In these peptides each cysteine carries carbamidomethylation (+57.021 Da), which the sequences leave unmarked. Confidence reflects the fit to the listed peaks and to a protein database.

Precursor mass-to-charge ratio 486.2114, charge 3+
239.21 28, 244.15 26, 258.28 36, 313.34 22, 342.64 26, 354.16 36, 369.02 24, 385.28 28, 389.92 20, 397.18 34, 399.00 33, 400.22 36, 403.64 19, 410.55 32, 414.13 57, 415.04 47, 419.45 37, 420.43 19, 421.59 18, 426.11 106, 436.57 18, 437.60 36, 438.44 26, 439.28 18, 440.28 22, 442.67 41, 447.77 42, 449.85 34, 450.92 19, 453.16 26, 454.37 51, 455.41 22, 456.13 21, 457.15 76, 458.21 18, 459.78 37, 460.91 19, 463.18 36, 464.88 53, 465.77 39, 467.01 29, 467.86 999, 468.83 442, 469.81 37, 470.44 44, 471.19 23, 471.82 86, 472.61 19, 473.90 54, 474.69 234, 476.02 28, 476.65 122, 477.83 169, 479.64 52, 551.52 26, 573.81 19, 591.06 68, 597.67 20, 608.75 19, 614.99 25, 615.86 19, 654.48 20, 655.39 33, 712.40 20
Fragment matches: none made
Proposed peptides: not identified
Precursor neutral mass: 1455.612 Da

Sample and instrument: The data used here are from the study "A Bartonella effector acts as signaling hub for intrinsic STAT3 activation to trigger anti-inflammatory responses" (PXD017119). Sample: Mus musculus. Sample conditions: strain: JAWS II; extract: TiO2 phosphopeptide enrichment. For these measurements the instrument was LTQ Orbitrap Elite. The fragment scans are low resolution (about ±0.5 m/z).